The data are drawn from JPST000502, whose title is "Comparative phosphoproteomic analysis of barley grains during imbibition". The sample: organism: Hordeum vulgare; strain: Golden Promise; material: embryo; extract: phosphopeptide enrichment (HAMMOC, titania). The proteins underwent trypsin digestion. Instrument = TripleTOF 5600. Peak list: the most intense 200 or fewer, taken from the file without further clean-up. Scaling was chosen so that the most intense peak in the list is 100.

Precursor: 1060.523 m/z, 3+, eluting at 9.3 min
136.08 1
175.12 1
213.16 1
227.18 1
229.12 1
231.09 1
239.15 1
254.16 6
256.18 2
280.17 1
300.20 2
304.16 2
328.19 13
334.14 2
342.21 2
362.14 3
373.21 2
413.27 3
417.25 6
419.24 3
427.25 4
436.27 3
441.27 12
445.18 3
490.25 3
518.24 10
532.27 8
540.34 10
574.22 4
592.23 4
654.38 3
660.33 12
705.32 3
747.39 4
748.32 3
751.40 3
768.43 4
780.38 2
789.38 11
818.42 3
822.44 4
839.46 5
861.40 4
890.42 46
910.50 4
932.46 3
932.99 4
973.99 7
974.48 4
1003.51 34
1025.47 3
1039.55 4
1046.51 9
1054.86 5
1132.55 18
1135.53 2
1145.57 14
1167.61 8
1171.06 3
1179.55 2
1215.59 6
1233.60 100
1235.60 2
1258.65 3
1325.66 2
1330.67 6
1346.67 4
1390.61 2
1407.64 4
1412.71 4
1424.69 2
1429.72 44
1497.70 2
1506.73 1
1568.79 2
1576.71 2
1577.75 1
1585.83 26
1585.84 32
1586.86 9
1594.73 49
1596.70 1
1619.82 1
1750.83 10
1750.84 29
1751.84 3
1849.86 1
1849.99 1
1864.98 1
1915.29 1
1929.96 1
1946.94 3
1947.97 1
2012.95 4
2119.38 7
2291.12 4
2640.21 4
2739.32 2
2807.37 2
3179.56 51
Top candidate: VDILVNNAAEQYVRPC[+47.9847]ITEITEQDLER 90%
Chemical formula: C134H219N37O50S | Calculated monoisotopic mass: 3178.5452 Da | Matched intensity: 78% | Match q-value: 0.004 | Precursor neutral mass: 3178.547 Da | Residues the ladder does not order: V1-I3, E26-R27
Fragment assignments: {"136.08": "Imm-Y", "227.18": "internal IL", "254.16": "internal RP", "256.18": "internal VR", "300.20": "a3", "304.16": "y2", "328.19": "b3", "342.21": "internal DIL", "413.27": "a4", "417.25": "y3", "419.24": "internal YVR", "441.27": "b4", "518.24": "internal RPC[+47.9847]I", "532.27": "y4", "540.34": "b5", "592.23": "internal PC[+47.9847]ITE", "654.38": "b6", "660.33": "y5", "705.32": "internal PC[+47.9847]ITEI", "751.40": "b7-NH3", "768.43": "b7", "789.38": "y6", "822.44": "b8-NH3", "839.46": "b8", "890.42": "y7", "910.50": "b9", "973.99": "b17^2+", "1003.51": "y8", "1039.55": "b10", "1054.86": "precursor-NH3^3+", "1132.55": "y9", "1135.53": "y18^2+", "1145.57": "b20^2+", "1167.61": "b11", "1171.06": "y19^2+", "1215.59": "y10-H2O", "1233.60": "y10", "1330.67": "b12", "1346.67": "y11", "1412.71": "b13-NH3", "1429.72": "b13", "1497.70": "y12", "1568.79": "b14-NH3", "1576.71": "y13-H2O", "1585.84": "b14", "1594.73": "y13", "1750.83": "y14", "1751.84": "y14 isotope", "1849.86": "y15", "1929.96": "b17-NH3", "1946.94": "b17", "2012.95": "y16", "2640.21": "y22", "2739.32": "y23", "3179.56": "precursor"}